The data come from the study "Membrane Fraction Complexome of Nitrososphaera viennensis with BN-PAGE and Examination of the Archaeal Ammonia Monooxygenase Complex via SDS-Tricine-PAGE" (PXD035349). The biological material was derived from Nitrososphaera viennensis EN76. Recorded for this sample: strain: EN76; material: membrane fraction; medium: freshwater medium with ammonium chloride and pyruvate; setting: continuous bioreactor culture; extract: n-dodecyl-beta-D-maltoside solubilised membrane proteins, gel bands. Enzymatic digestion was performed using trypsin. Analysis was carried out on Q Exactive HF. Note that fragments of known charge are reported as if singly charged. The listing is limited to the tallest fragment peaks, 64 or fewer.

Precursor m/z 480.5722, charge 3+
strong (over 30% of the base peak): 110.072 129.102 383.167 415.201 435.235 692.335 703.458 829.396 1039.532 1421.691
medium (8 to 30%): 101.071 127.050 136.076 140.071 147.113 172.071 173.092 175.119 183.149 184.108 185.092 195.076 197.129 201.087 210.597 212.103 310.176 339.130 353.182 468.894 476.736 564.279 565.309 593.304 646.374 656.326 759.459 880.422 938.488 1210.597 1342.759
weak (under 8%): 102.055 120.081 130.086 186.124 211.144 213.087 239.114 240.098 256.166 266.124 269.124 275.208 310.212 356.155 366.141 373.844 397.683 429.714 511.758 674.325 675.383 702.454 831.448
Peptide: QTGNPIHQEPYR (prob. 99%)
Mods: none | Chemical formula: C62H94N20O20 | Intensity explained: 54% | Backbone bonds with an ion: 8 of 11 | From protein: Uncharacterized protein (NVIE_014260, A0A060HQ38) | Protein's organism: Nitrososphaera viennensis | Measured neutral mass: 1438.695 Da
Ions assigned:
y1	175.119
y3	435.235
y4	564.279
y5	692.335
y6	829.396
y6++	415.201
y8	1039.532
y10	1210.597
y11++	656.326
y5-H2O	674.325
y8-NH3++	511.758
b2-H2O	212.103
b2-NH3	213.087
b3-H2O	269.124
b4-H2O	383.167
b6-H2O	593.304
b8-H2O++	429.714
a1	101.071
int(GN)	172.071
int(PI-CO)	183.149
int(PI)	211.144
int(HQ)	266.124
immonium E	102.055
immonium H	110.072
immonium Y	136.076